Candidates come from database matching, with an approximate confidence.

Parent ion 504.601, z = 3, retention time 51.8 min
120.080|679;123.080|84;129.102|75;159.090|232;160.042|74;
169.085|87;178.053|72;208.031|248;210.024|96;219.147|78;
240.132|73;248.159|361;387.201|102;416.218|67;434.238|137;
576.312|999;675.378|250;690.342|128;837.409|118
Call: EKFVADFVAAWTK
Confidence in the match: fairly confident
Modifications: none | Elemental formula: C73H106N16O19 | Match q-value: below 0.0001 | Protein: Catalase-peroxidase (katG, A0A9R0NXZ1) | Organism: Amycolatopsis mediterranei | Observed mass: 1510.781 Da | Residues whose order the peaks leave open: E1-D6, T12-K13
Identified fragments:
mz,ion
248.159,y2+
434.238,y3+
576.312,y5+
675.378,y6+
690.342,b6+
837.409,b7+
129.102,y1-H2O+
240.132,b2-H2O+
387.201,b3-H2O+
120.080,imm. F
159.090,imm. W

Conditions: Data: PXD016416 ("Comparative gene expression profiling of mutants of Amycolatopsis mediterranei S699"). The sample comes from Amycolatopsis mediterranei S699. The sample: material: cells. The digestion used trypsin. These spectra were measured on Q Exactive.